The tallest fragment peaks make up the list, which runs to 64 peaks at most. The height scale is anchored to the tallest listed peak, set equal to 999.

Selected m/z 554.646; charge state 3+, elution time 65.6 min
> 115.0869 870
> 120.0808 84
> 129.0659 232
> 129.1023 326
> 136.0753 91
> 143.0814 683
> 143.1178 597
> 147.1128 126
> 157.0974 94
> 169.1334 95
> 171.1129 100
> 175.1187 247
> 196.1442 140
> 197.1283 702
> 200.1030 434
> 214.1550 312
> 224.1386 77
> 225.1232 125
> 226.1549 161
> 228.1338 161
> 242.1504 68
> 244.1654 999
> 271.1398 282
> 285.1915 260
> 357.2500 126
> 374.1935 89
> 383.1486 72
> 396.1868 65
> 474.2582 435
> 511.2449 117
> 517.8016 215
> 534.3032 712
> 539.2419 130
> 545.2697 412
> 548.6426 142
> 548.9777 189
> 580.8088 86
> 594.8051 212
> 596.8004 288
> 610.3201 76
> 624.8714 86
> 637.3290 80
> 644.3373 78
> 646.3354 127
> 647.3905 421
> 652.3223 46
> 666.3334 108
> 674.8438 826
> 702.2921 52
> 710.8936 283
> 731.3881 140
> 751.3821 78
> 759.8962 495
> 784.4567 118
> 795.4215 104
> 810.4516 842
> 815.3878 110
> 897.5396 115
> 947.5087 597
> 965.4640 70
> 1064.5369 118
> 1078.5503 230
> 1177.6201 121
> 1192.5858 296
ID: QIGDTIHINDVVLPK
Confidence: secure
Matched intensity: 27%
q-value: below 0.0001
Source protein: Large ribosomal subunit protein bL25 (rplY, A1B9E9)
Protein positions: 156-170
Fragment assignments: 129.10 y1-H2O, 147.11 y1, 214.16 a2, 224.14 b2-H2O, 225.12 b2-NH3, 226.15 y2-H2O, 242.15 b2, 244.17 y2, 357.25 y3, 374.19 b7-H2O++, 396.19 b4-H2O, 517.80 y9++, 545.27 b10-H2O++, 548.64 prec-H2O+++, 548.98 prec-H2O+++ isotope, 594.81 b11-H2O++, 610.32 b6-H2O, 624.87 y11++, 644.34 b12-H2O++, 710.89 y13++, 784.46 y7, 897.54 y8
Looks chimeric with: AAGIGVNMHYLPVYR (3+), giving 143.08 b2, 175.12 y1, 200.10 b3, 534.30 y4, 647.39 y5, 810.45 y6, 947.51 y7, 1078.55 y8, 1192.59 y9

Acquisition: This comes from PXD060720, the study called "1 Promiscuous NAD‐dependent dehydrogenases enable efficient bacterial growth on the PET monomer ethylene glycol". Organism(s): Paracoccus denitrificans SD1. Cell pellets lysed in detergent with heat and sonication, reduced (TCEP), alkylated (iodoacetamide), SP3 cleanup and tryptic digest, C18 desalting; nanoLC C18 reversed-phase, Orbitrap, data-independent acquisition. Recorded for this sample: material: cells. Protein cleavage by trypsin. Note that the data were acquired on Orbitrap Exploris 480 with HCD fragmentation.